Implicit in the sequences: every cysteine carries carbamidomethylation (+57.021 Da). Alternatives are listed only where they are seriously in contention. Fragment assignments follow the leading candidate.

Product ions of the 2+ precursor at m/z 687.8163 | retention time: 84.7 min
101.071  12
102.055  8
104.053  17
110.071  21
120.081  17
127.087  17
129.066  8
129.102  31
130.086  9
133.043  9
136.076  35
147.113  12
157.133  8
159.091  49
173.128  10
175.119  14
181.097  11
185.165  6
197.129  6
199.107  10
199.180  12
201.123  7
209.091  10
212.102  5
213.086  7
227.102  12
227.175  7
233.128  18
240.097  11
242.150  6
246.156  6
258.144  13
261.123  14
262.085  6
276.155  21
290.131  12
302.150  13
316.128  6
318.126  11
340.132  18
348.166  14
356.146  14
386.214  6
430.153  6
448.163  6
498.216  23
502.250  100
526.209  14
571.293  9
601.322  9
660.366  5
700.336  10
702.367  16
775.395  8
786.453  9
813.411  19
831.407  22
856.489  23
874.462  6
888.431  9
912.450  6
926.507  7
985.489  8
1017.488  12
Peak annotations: 102.055 -> a1, 104.053 -> M immonium, 129.102 -> y1-H2O, 130.086 -> y1-NH3, 147.113 -> y1, 159.091 -> W immonium, 173.128 -> internal TV-CO, 197.129 -> internal VP, 199.107 -> a2, 201.123 -> internal TV, 209.091 -> b2-H2O, 227.102 -> b2, 258.144 -> y2-H2O, 276.155 -> y2, 290.131 -> internal MW-CO, 316.128 -> internal WE, 318.126 -> internal MW, 340.132 -> b3-H2O, 356.146 -> internal PEE, 502.250 -> y4, 526.209 -> b4-H2O, 601.322 -> y5, 702.367 -> y6, 831.407 -> y7, 1017.488 -> y8
Possible sequences: {"EPMWETVPEEK": "99%"}
PTMs: none | Monoisotopic mass: 1373.6173 Da | Share of listed intensity explained: 51% | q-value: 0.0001 | Organism: Mus musculus | Order not fixed by the main ion series: E1-P2, P8-E9

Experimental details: The sample was prepared from Mus musculus. Sample conditions: genotype: wild type. Peptides were generated by digestion with trypsin. The mass spectrometer used was Q Exactive Plus, with HCD as the fragmentation method.